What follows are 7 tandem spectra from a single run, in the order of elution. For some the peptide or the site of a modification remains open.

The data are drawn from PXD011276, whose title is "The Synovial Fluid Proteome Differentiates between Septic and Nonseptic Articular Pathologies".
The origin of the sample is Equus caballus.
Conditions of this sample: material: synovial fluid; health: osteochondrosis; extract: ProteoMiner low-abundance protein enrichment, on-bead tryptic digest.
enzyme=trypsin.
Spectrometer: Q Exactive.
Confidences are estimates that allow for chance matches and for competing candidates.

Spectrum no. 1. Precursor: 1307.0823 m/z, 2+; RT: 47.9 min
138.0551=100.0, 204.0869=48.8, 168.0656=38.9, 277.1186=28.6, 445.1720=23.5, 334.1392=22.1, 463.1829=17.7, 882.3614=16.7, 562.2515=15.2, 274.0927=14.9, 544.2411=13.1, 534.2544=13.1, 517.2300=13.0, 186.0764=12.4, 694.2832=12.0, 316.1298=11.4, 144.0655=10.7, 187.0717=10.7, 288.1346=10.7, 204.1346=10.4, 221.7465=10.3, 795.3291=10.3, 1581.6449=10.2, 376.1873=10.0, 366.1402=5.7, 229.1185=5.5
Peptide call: EGFEVVQGSVSSTNFYSTC(cam)QSN(deam)GK (high)
Modifications: carbamidomethylation on C19 and deamidation on N22 | Elemental formula: C110H165N29O43S | Intensity explained: 49%
Matched peaks:
138.0551=100.0 [?], 204.0869=48.8 [?], 168.0656=38.9 [?], 277.1186=28.6 [int FE], 445.1720=23.5 [b4-H2O], 334.1392=22.1 [b3], 463.1829=17.7 [b4], 882.3614=16.7 [y8], 562.2515=15.2 [b5], 274.0927=14.9 [?], 544.2411=13.1 [b5-H2O], 534.2544=13.1 [y5], 517.2300=13.0 [y5-NH3], 186.0764=12.4 [?], 694.2832=12.0 [y6], 316.1298=11.4 [b3-H2O], 144.0655=10.7 [?], 187.0717=10.7 [b2], 288.1346=10.7 [?], 204.1346=10.4 [y2], 221.7465=10.3 [?], 795.3291=10.3 [y7], 1581.6449=10.2 [y14], 376.1873=10.0 [int FEV], 366.1402=5.7 [?], 229.1185=5.5 [int EV]

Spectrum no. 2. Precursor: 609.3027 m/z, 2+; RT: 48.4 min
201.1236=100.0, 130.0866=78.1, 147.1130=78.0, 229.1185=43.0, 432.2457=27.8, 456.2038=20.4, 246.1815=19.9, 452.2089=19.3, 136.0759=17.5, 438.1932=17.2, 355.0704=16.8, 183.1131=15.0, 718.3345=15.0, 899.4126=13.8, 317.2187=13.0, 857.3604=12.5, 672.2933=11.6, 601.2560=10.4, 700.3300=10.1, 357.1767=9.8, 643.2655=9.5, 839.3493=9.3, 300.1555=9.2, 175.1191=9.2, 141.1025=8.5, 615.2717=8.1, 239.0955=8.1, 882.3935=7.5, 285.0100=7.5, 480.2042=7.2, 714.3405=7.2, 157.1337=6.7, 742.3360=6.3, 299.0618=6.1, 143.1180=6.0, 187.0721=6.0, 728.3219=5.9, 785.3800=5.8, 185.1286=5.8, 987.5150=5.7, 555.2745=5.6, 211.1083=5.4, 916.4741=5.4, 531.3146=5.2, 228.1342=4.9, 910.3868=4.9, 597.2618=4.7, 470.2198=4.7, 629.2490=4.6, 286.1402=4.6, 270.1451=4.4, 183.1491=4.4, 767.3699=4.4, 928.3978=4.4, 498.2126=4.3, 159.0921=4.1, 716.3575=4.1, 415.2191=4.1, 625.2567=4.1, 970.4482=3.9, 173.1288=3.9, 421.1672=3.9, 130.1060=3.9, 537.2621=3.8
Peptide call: DLATVYVDAVK with an aluminium ion in place of three protons (+23.958 Da) (unlocalised) (high)
Matched peaks:
201.1236=100.0 [a2], 130.0866=78.1 [y1-NH3], 147.1130=78.0 [y1], 229.1185=43.0 [b2], 432.2457=27.8 [?], 456.2038=20.4 [y4], 246.1815=19.9 [y2], 452.2089=19.3 [?], 136.0759=17.5 [Y immonium], 438.1932=17.2 [y4-H2O], 355.0704=16.8 [?], 183.1131=15.0 [?], 718.3345=15.0 [y6], 899.4126=13.8 [?], 317.2187=13.0 [y3], 857.3604=12.5 [?], 672.2933=11.6 [?], 601.2560=10.4 [?], 700.3300=10.1 [y6-H2O], 357.1767=9.8 [?], 643.2655=9.5 [?], 839.3493=9.3 [?], 300.1555=9.2 [b3], 175.1191=9.2 [?], 141.1025=8.5 [?], 615.2717=8.1 [?], 239.0955=8.1 [?], 882.3935=7.5 [?], 285.0100=7.5 [?], 480.2042=7.2 [?], 714.3405=7.2 [?], 157.1337=6.7 [int LA-CO], 742.3360=6.3 [?], 299.0618=6.1 [?], 143.1180=6.0 [?], 187.0721=6.0 [?], 728.3219=5.9 [?], 785.3800=5.8 [?], 185.1286=5.8 [int LA], 987.5150=5.7 [?], 555.2745=5.6 [y5], 211.1083=5.4 [b2-H2O], 916.4741=5.4 [?], 531.3146=5.2 [?], 228.1342=4.9 [?], 910.3868=4.9 [?], 597.2618=4.7 [?], 470.2198=4.7 [?], 629.2490=4.6 [?], 286.1402=4.6 [?], 270.1451=4.4 [?], 183.1491=4.4 [?], 767.3699=4.4 [?], 928.3978=4.4 [?], 498.2126=4.3 [?], 159.0921=4.1 [?], 716.3575=4.1 [?], 415.2191=4.1 [?], 625.2567=4.1 [?], 970.4482=3.9 [?], 173.1288=3.9 [?], 421.1672=3.9 [?], 130.1060=3.9 [?], 537.2621=3.8 [y5-H2O]

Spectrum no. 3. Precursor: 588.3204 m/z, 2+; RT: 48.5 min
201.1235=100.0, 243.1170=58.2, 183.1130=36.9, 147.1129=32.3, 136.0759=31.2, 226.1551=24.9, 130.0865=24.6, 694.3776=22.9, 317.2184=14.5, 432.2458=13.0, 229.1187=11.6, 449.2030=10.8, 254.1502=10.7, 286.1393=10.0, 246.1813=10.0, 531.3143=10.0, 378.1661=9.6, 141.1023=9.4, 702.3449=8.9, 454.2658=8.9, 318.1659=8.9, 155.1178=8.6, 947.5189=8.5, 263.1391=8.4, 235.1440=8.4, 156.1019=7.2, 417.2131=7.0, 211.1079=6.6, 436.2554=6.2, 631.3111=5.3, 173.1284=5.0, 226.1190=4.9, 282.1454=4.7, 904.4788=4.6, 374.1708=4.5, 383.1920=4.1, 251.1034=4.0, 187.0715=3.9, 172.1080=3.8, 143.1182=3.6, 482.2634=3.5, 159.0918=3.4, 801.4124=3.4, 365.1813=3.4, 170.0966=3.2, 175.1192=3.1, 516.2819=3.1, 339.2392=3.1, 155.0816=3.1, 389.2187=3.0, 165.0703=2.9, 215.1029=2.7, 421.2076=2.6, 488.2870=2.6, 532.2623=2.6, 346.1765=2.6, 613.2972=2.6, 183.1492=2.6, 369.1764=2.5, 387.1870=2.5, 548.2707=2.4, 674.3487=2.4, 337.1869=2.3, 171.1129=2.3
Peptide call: D(-h2o)LATVYVDAVK (low) / DLAT(-h2o)VYVDAVK (very low)
Matched peaks (top candidate):
201.1235=100.0 [?], 243.1170=58.2 [?], 183.1130=36.9 [a2], 147.1129=32.3 [y1], 136.0759=31.2 [Y immonium], 226.1551=24.9 [?], 130.0865=24.6 [y1-NH3], 694.3776=22.9 [y6], 317.2184=14.5 [y3], 432.2458=13.0 [y4], 229.1187=11.6 [?], 449.2030=10.8 [int YVDA], 254.1502=10.7 [a3], 286.1393=10.0 [int VDA], 246.1813=10.0 [y2], 531.3143=10.0 [y5], 378.1661=9.6 [int YVD], 141.1023=9.4 [?], 702.3449=8.9 [?], 454.2658=8.9 [a5], 318.1659=8.9 [?], 155.1178=8.6 [?], 947.5189=8.5 [y9-H2O], 263.1391=8.4 [?], 235.1440=8.4 [?], 156.1019=7.2 [?], 417.2131=7.0 [?], 211.1079=6.6 [b2], 436.2554=6.2 [?], 631.3111=5.3 [?], 173.1284=5.0 [?], 226.1190=4.9 [?], 282.1454=4.7 [b3], 904.4788=4.6 [?], 374.1708=4.5 [?], 383.1920=4.1 [b4], 251.1034=4.0 [?], 187.0715=3.9 [?], 172.1080=3.8 [?], 143.1182=3.6 [?], 482.2634=3.5 [b5], 159.0918=3.4 [?], 801.4124=3.4 [?], 365.1813=3.4 [b4-H2O], 170.0966=3.2 [?], 175.1192=3.1 [?], 516.2819=3.1 [?], 339.2392=3.1 [?], 155.0816=3.1 [?], 389.2187=3.0 [?], 165.0703=2.9 [?], 215.1029=2.7 [?], 421.2076=2.6 [?], 488.2870=2.6 [?], 532.2623=2.6 [?], 346.1765=2.6 [?], 613.2972=2.6 [?], 183.1492=2.6 [?], 369.1764=2.5 [?], 387.1870=2.5 [?], 548.2707=2.4 [?], 674.3487=2.4 [?], 337.1869=2.3 [?], 171.1129=2.3 [?]

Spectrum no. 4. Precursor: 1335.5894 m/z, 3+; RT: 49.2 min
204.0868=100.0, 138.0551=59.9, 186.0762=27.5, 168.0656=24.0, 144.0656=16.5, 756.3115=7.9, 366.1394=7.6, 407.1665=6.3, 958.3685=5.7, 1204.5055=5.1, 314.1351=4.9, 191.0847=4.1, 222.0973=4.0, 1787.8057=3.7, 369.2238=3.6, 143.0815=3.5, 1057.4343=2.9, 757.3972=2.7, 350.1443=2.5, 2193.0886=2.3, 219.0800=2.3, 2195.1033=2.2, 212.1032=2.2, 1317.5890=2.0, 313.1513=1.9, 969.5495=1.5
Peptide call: SMQPGSDQNHFC(cam)QPTDVAVDPNTGTIFVSDGYC(cam)NSR isolated at M+3 (low)
Matched peaks:
204.0868=100.0 [?], 138.0551=59.9 [?], 186.0762=27.5 [?], 168.0656=24.0 [?], 144.0656=16.5 [?], 756.3115=7.9 [y6], 366.1394=7.6 [?], 407.1665=6.3 [?], 958.3685=5.7 [y8], 1204.5055=5.1 [y10], 314.1351=4.9 [?], 191.0847=4.1 [a2], 222.0973=4.0 [?], 1787.8057=3.7 [y16], 369.2238=3.6 [?], 143.0815=3.5 [?], 1057.4343=2.9 [y9], 757.3972=2.7 [?], 350.1443=2.5 [y5^2], 2193.0886=2.3 [?], 219.0800=2.3 [b2], 2195.1033=2.2 [?], 212.1032=2.2 [?], 1317.5890=2.0 [y11], 313.1513=1.9 [?], 969.5495=1.5 [?]

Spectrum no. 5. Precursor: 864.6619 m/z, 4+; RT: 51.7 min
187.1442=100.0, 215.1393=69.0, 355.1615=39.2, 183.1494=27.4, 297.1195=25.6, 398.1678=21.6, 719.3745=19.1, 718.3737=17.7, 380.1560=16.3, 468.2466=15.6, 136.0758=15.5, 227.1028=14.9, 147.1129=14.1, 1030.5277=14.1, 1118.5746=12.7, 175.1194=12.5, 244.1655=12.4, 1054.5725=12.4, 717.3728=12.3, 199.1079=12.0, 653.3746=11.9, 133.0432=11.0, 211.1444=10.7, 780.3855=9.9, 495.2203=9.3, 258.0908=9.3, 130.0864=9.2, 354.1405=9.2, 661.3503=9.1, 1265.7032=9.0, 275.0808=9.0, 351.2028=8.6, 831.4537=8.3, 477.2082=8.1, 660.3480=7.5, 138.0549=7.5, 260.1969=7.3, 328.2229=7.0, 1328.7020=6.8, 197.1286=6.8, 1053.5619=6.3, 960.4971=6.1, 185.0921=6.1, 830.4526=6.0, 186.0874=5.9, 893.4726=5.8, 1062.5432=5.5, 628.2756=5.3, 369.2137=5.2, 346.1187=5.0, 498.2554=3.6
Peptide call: TILPEQIC(cam)NAEEDDDSTLEHLHLENNYIK isolated at M+2 (high)
Modifications: carbamidomethylation on C8 | Elemental formula: C147H229N39O55S | Intensity explained: 46%
Matched peaks:
187.1442=100.0 [a2], 215.1393=69.0 [b2], 355.1615=39.2 [int PEQ], 183.1494=27.4 [?], 297.1195=25.6 [?], 398.1678=21.6 [?], 719.3745=19.1 [?], 718.3737=17.7 [?], 380.1560=16.3 [?], 468.2466=15.6 [int LPEQ], 136.0758=15.5 [Y immonium], 227.1028=14.9 [?], 147.1129=14.1 [y1], 1030.5277=14.1 [y8], 1118.5746=12.7 [?], 175.1194=12.5 [?], 244.1655=12.4 [?], 1054.5725=12.4 [?], 717.3728=12.3 [?], 199.1079=12.0 [?], 653.3746=11.9 [?], 133.0432=11.0 [C(cam) immonium], 211.1444=10.7 [?], 780.3855=9.9 [y6], 495.2203=9.3 [?], 258.0908=9.3 [?], 130.0864=9.2 [y1-NH3], 354.1405=9.2 [?], 661.3503=9.1 [?], 1265.7032=9.0 [?], 275.0808=9.0 [?], 351.2028=8.6 [?], 831.4537=8.3 [?], 477.2082=8.1 [?], 660.3480=7.5 [?], 138.0549=7.5 [?], 260.1969=7.3 [y2], 328.2229=7.0 [b3], 1328.7020=6.8 [?], 197.1286=6.8 [b2-H2O], 1053.5619=6.3 [?], 960.4971=6.1 [?], 185.0921=6.1 [?], 830.4526=6.0 [?], 186.0874=5.9 [?], 893.4726=5.8 [y7], 1062.5432=5.5 [?], 628.2756=5.3 [int PEQIC(cam)], 369.2137=5.2 [?], 346.1187=5.0 [int C(cam)NA], 498.2554=3.6 [?]

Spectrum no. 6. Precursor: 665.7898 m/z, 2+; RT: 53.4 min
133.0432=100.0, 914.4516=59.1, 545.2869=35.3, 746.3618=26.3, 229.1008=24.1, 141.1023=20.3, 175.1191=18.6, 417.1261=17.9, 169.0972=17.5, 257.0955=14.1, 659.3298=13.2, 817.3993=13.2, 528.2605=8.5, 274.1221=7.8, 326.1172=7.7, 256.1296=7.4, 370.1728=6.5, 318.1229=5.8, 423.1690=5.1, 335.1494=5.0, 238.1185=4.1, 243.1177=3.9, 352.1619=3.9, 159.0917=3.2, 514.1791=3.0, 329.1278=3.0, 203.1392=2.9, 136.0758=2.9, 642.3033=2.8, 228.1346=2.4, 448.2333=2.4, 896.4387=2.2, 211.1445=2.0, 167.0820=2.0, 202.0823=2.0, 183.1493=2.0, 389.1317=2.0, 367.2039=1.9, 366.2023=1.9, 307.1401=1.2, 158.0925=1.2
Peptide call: C(pyrocam)LC(cam)PASNPLC(cam)R (moderate)
Matched peaks:
133.0432=100.0 [C(cam) immonium], 914.4516=59.1 [y8], 545.2869=35.3 [y4], 746.3618=26.3 [y6], 229.1008=24.1 [a2], 141.1023=20.3 [int PA-CO], 175.1191=18.6 [y1], 417.1261=17.9 [b3], 169.0972=17.5 [int PA], 257.0955=14.1 [b2], 659.3298=13.2 [y5], 817.3993=13.2 [y7], 528.2605=8.5 [y4-NH3], 274.1221=7.8 [int LC(cam)], 326.1172=7.7 [?], 256.1296=7.4 [int PAS], 370.1728=6.5 [int PASN], 318.1229=5.8 [y2-NH3], 423.1690=5.1 [?], 335.1494=5.0 [y2], 238.1185=4.1 [int PAS-H2O], 243.1177=3.9 [?], 352.1619=3.9 [?], 159.0917=3.2 [?], 514.1791=3.0 [b4], 329.1278=3.0 [int C(cam)PA], 203.1392=2.9 [?], 136.0758=2.9 [?], 642.3033=2.8 [y5-NH3], 228.1346=2.4 [?], 448.2333=2.4 [y3], 896.4387=2.2 [y8-H2O], 211.1445=2.0 [int PL], 167.0820=2.0 [?], 202.0823=2.0 [int SN], 183.1493=2.0 [int PL-CO], 389.1317=2.0 [a3], 367.2039=1.9 [?], 366.2023=1.9 [?], 307.1401=1.2 [?], 158.0925=1.2 [y1-NH3]

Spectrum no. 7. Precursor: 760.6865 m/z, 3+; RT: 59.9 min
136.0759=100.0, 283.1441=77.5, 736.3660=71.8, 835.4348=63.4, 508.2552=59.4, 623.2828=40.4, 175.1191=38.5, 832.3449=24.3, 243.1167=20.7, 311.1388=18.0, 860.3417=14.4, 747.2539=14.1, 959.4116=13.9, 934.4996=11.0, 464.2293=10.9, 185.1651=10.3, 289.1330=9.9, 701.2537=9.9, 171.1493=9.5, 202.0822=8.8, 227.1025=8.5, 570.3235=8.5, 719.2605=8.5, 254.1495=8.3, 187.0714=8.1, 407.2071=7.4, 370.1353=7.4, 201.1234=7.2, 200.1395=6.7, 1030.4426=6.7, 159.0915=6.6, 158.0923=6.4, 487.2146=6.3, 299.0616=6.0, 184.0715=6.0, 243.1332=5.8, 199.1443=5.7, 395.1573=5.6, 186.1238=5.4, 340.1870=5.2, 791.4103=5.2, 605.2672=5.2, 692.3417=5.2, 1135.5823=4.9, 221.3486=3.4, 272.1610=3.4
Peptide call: FYEGPELVADSNVVLDTTMR and an aluminium ion in place of three protons (+23.958 Da), position not fixed by the fragments (high)
Matched peaks:
136.0759=100.0 [Y immonium], 283.1441=77.5 [a2], 736.3660=71.8 [y6], 835.4348=63.4 [y7], 508.2552=59.4 [y4], 623.2828=40.4 [y5], 175.1191=38.5 [y1], 832.3449=24.3 [a7], 243.1167=20.7 [?], 311.1388=18.0 [b2], 860.3417=14.4 [b7], 747.2539=14.1 [b6], 959.4116=13.9 [b8], 934.4996=11.0 [y8], 464.2293=10.9 [?], 185.1651=10.3 [?], 289.1330=9.9 [y2-NH3], 701.2537=9.9 [?], 171.1493=9.5 [int VV-CO], 202.0822=8.8 [int SN], 227.1025=8.5 [int PE], 570.3235=8.5 [?], 719.2605=8.5 [a6], 254.1495=8.3 [?], 187.0714=8.1 [int AD], 407.2071=7.4 [y3], 370.1353=7.4 [?], 201.1234=7.2 [?], 200.1395=6.7 [?], 1030.4426=6.7 [b9], 159.0915=6.6 [?], 158.0923=6.4 [y1-NH3], 487.2146=6.3 [?], 299.0616=6.0 [?], 184.0715=6.0 [int SN-H2O], 243.1332=5.8 [int EL], 199.1443=5.7 [int VV], 395.1573=5.6 [?], 186.1238=5.4 [?], 340.1870=5.2 [int PEL], 791.4103=5.2 [?], 605.2672=5.2 [y5-H2O], 692.3417=5.2 [?], 1135.5823=4.9 [y10], 221.3486=3.4 [?], 272.1610=3.4 [?]